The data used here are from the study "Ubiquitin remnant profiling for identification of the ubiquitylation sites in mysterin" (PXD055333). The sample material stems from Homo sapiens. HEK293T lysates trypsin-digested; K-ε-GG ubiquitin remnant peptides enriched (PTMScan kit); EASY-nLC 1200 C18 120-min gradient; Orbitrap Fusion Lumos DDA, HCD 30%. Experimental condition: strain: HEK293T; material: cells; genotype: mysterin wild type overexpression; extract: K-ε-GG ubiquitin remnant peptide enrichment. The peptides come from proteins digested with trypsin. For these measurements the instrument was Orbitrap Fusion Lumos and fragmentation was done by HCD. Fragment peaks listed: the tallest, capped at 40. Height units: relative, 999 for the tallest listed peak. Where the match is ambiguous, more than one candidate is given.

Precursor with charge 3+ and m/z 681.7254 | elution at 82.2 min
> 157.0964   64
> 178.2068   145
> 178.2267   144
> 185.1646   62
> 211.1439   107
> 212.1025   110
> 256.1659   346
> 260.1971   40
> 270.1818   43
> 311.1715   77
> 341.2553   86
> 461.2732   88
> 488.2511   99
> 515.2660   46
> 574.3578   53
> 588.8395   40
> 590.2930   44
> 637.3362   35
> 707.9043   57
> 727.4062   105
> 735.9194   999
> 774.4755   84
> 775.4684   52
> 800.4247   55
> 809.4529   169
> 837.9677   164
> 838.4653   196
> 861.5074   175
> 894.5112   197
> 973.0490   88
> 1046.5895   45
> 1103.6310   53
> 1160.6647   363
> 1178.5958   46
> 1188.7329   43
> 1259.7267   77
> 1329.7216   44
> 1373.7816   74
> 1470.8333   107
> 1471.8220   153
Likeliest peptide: VGVIGFPNVGK[+114.0429]SSIINSLK
ID confidence: 99%
Mods: a diglycine remnant of ubiquitin on K11
Monoisotopic mass: 2042.1524 Da
Precursor mass error: +1.0 ppm
Bonds covered: 13 of 18
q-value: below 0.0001
Species: Homo sapiens
Measured neutral mass: 2042.154 Da
Order not shown by the fragments: V1-G2, G10-K11, S13-I14, N16-S17, L18-K19
Peak annotations:
mz,ion
260.1971,y2 +LK
461.2732,y4 +NS
574.3578,y5 +I
774.4755,y7 +SI
861.5074,y8 +S
1160.6647,y10 +GK[+114.0429]
1259.7267,y11 +V
1373.7816,y12 +N
1470.8333,y13 +P
735.9194,y13(2+)
809.4529,y14(2+) +F
837.9677,y15(2+) +G
894.5112,y16(2+) +I
157.0964,b2 +VG
256.1659,b3 +V
727.4062,y13-NH3(2+)
212.1025,int(PN)
270.1818,int(GVI)
311.1715,int(PNV)
838.4653,y15(2+) M+1